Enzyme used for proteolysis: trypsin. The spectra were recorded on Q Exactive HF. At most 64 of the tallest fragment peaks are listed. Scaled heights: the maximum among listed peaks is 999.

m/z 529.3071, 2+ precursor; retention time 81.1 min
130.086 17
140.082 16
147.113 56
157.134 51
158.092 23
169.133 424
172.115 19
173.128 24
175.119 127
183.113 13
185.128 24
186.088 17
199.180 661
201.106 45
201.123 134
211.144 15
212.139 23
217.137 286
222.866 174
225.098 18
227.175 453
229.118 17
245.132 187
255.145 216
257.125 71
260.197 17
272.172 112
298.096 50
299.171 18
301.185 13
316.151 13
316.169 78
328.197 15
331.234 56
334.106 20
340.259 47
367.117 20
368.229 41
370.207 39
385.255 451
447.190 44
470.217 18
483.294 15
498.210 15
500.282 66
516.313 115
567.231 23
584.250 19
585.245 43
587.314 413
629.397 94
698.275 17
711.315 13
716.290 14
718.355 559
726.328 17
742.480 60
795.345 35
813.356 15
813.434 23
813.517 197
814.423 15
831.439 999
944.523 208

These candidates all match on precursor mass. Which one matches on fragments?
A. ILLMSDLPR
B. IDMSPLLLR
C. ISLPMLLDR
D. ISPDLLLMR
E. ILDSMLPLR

Candidate A.

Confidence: 99%
Explained peaks:
158.092  y1-NH3
175.119  y1
199.180  a2
201.123  internal DL-CO
211.144  internal LP
217.137  internal LM-CO
227.175  b2
229.118  internal DL
245.132  internal LM
255.145  y2-NH3
272.172  y2
316.151  internal SDL
334.106  internal MSD
340.259  b3
368.229  y3-NH3
385.255  y3
447.190  internal LMSD
500.282  y4
587.314  y5
718.355  y6
813.434  y7-H2O
831.439  y7
944.523  y8